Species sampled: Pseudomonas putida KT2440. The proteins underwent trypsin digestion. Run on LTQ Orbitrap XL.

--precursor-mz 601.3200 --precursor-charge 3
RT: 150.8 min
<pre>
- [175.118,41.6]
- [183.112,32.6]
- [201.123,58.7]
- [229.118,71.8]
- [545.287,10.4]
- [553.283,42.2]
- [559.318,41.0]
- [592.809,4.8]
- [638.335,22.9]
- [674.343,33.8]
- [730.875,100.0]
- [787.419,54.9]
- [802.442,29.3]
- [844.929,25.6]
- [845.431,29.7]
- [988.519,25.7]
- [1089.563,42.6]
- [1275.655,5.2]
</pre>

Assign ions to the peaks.
175.118: y_1
201.123: a_2
229.118: b_2
545.287: y_9++
559.318: y_5
638.335: y_11++
674.343: y_6
730.875: y_13++
787.419: y_14++
802.442: y_7
844.929: y_15++
845.431: y_15++ isotope
988.519: y_8
1089.563: y_9
1275.655: y_11

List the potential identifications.
LDIGQSVTWKDGIVDR
ID confidence: confident

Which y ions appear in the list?
y1, y5, y6, y7, y8, y9, y11, y13, y14 and y15.

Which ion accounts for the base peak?
m/z 730.875 is assigned as y_13++, that is, the last 13 residues (GQSVTWKDGIVDR), charge 2+.

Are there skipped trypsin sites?
It contains 1, located after K10.